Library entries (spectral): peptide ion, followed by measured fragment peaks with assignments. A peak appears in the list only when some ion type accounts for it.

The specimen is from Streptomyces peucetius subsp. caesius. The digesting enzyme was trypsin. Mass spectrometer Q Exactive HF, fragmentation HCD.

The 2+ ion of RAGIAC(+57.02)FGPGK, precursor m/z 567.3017
(84.081,72) "imm(K-NH3)"
(86.097,87) "imm(L/I)"
(112.087,16) "imm(R-NH3)"
(120.081,71) "imm(F)"
(129.103,100) "y1-H2O+"
(130.087,29) "y1-NH3+"
(147.113,50) "y1+"
(186.124,16) "y2-H2O+"
(204.135,48) "y2+"
(212.104,16) "internal GPG"
(301.188,82) "y3+"
(358.208,45) "y4+"
(469.289,17) "b5+"
(485.241,17) "b10-H2O++"
(558.292,16) "parent-H2O++"
(558.792,38) "parent-NH3++"
(629.319,37) "b6+"
(748.398,43) "a7+"
(776.393,20) "b7+"
(805.416,26) "a8+"
(833.409,90) "b8+"
(987.478,18) "b10+"
Probability correct: 0.99

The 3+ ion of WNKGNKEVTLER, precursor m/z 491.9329
(158.092,9) "y1-NH3+"
(159.092,100) "imm(W)"
(175.119,60) "y1+"
(284.102,14) "b2-NH3+"
(304.162,9) "y2+"
(412.196,11) "b3-NH3+"
(417.246,21) "y3+"
(429.215,10) "b7++"
(518.296,62) "y4+"
(587.328,16) "y10++"
(617.363,62) "y5+"
(644.351,11) "y11++"
(728.386,14) "b6+"
(746.411,29) "y6+"
(1045.558,14) "y9+"
Probability correct: 0.99

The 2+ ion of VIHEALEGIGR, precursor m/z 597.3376
(86.097,32) "imm(L/I)"
(110.072,100) "imm(H)"
(158.092,8) "y1-NH3+"
(175.119,9) "y1+"
(185.165,25) "a2+"
(232.141,18) "y2+"
(239.114,17) "internal HE-CO"
(249.099,10) "internal HE-H2O"
(251.151,12) "internal IH"
(267.109,31) "internal HE"
(320.134,9) "internal HEA-H2O"
(332.207,6) "b3-H2O+"
(338.146,11) "internal HEA"
(350.219,32) "b3+"
(402.246,23) "y4+"
(491.260,67) "y9++"
(531.289,10) "y5+"
(644.373,25) "y6+"
(715.413,82) "y7+"
(826.438,7) "y8-H2O+"
(844.450,82) "y8+"
(981.511,33) "y9+"
Probability correct: 0.99

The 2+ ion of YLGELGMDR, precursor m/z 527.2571
(86.097,33) "imm(L/I)"
(104.054,3) "imm(M)"
(136.076,100) "imm(Y)"
(158.093,2) "y1-NH3+"
(171.114,2) "internal LG"
(175.119,20) "y1+"
(187.071,2) "internal GE"
(249.160,61) "a2+"
(273.120,2) "y2-NH3+"
(277.155,9) "b2+"
(300.156,4) "internal LGE"
(334.177,4) "b3+"
(421.186,2) "y3+"
(461.182,2) "y4-NH3+"
(478.208,15) "y4+"
(574.269,2) "y5-NH3+"
(591.293,15) "y5+"
(720.332,4) "y6+"
(759.345,1) "y7-H2O+"
(760.325,2) "y7-NH3+"
(777.357,57) "y7+"
(890.438,7) "y8+"
Probability correct: 0.99

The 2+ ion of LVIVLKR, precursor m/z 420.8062
(72.081,37) "imm(V)"
(84.081,15) "imm(K-NH3)"
(86.097,100) "imm(L/I)"
(158.093,3) "y1-NH3+"
(175.119,33) "y1+"
(185.165,81) "a2+"
(213.160,32) "b2+"
(242.186,2) "internal LK"
(258.188,3) "y4++"
(286.187,2) "y2-NH3+"
(303.214,4) "y2+"
(314.730,19) "y5++"
(326.245,4) "b3+"
(364.265,5) "y6++"
(416.300,19) "y3+"
(515.367,27) "y4+"
(611.423,2) "y5-NH3+"
(628.451,36) "y5+"
(727.516,3) "y6+"
Probability correct: 0.99